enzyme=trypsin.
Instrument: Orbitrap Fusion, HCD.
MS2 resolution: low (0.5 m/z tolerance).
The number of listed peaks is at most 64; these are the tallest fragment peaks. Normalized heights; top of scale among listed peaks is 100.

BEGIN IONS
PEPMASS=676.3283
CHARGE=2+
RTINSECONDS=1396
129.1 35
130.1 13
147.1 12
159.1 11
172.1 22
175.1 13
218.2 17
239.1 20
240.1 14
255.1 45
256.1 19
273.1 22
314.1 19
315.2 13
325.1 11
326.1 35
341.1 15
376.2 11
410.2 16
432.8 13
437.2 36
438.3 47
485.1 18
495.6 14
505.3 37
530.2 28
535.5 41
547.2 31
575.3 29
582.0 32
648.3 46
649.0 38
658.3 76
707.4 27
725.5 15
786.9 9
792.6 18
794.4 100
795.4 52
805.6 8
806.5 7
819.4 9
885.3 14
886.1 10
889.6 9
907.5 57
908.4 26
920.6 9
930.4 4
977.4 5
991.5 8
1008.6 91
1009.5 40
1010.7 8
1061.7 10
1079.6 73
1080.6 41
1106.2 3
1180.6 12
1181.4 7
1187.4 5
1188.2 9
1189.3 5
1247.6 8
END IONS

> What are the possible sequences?
NGTATLSCVGTEAK (near certain)

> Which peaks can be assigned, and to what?
147.1 (y1) | 218.2 (y2) | 505.3 (y5) | 707.4 (y7) | 794.4 (y8) | 907.5 (y9) | 1008.6 (y10) | 1079.6 (y11) | 1180.6 (y12) | 172.1 (b2) | 273.1 (b3) | 129.1 (y1-H2O) | 991.5 (y10-NH3) | 255.1 (b3-H2O) | 326.1 (b4-H2O) | 1187.4 (b13-H2O) | 530.2 (a6) | 819.4 (a9) | 977.4 (a11) | 795.4 (y8 M+1) | 908.4 (y9 M+1) | 1009.5 (y10 M+1) | 1080.6 (y11 M+1) | 1181.4 (y12 M+1)

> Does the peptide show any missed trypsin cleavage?
Zero.